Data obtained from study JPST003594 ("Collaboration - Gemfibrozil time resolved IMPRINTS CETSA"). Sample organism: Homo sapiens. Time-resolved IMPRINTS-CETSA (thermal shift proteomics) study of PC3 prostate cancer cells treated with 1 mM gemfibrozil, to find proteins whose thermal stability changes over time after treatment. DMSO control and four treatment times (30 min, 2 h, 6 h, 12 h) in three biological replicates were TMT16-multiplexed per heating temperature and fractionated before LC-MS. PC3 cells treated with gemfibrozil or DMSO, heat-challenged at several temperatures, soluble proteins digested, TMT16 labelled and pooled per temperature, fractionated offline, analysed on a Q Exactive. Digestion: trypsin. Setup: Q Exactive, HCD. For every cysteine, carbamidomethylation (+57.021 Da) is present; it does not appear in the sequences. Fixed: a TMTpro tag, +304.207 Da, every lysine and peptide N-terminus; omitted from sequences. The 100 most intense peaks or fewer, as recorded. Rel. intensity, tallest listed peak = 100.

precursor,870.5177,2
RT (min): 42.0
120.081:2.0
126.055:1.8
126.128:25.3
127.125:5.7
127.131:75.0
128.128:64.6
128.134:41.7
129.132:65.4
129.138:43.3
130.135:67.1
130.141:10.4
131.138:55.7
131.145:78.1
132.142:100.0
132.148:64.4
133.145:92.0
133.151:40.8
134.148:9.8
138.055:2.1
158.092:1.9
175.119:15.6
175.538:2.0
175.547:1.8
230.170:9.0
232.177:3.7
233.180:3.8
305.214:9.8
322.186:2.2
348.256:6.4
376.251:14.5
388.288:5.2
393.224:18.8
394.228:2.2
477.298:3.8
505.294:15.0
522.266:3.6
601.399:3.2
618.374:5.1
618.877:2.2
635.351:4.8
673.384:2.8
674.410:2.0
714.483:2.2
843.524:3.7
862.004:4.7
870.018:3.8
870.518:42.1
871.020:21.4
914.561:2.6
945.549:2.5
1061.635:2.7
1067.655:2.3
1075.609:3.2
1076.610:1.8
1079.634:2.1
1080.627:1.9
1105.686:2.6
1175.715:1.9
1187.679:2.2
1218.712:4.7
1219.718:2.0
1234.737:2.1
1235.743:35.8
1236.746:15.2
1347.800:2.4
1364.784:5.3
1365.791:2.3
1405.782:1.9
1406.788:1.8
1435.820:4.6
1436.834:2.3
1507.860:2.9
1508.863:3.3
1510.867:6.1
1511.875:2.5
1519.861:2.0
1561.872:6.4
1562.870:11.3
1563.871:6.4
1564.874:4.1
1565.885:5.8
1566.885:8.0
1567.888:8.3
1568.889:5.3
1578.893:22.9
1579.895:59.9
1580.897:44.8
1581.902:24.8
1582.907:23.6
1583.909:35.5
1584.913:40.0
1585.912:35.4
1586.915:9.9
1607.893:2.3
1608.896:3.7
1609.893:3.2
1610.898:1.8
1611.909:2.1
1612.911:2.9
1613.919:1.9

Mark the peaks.
132.142 is tag reporter | 133.145 is tag reporter | 131.145 is tag reporter | 127.131 is tag reporter | 130.135 is tag reporter | 129.132 is tag reporter | 128.128 is tag reporter | 132.148 is tag reporter | 131.138 is tag reporter | 129.138 is tag reporter | 870.518 is p^2 | 128.134 is tag reporter | 133.151 is tag reporter | 1235.743 is y8 | 126.128 is tag reporter | 871.020 is p^2 isotope | 393.224 is y3 | 175.119 is y1 | 1236.746 is y8 isotope | 505.294 is b2 | 376.251 is b1 | 130.141 is tag reporter | 134.148 is tag reporter | 305.214 is intact tag | 348.256 is a1 | 127.125 is tag reporter | 1364.784 is y9 | 618.374 is y8^2 | 635.351 is y5 | 862.004 is p-NH3^2 | 1218.712 is y8-NH3 | 477.298 is a2 | 843.524 is internal PAKIE | 522.266 is y4 | 601.399 is internal PAK | 673.384 is b4 | 1105.686 is b5 | 914.561 is internal PAKIEA | 1347.800 is b7 | 1365.791 is y9 isotope | 1067.655 is y6 | 322.186 is y2 | 394.228 is y3 isotope | 714.483 is internal PAKI | 618.877 is y8^2 isotope | 120.081 is immonium F | 1219.718 is y8-NH3 isotope | 674.410 is b7^2 | 158.092 is y1-NH3

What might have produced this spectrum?
AEPAKIEAFR (99%)